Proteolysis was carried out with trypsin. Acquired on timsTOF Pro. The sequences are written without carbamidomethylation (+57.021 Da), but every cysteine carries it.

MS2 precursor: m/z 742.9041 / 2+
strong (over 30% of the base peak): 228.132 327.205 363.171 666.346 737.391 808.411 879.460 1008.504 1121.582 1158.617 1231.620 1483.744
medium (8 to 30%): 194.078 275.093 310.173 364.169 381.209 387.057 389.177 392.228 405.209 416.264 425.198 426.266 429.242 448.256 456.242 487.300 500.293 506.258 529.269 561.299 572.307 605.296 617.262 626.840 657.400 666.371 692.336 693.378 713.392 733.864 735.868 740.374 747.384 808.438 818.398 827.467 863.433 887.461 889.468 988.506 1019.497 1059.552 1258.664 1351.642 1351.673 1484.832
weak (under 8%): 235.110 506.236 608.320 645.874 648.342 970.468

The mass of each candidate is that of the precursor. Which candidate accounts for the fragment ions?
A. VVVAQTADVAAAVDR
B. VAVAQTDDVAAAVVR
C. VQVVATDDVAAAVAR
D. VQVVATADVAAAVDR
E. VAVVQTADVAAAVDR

C = VQVVATDDVAAAVAR. Number of matched b and y ions: 3 for A, 3 for B, 12 for C, 8 for D and 4 for E.

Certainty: 99%
Ion assignments: 228.132: b2+, 310.173: b3-NH3+, 327.205: b3+, 416.264: y4+, 426.266: b4+, 487.300: y5+, 657.400: y7+, 693.378: y14++, 713.392: b7+, 887.461: y9+, 988.506: y10+, 1059.552: y11+, 1158.617: y12+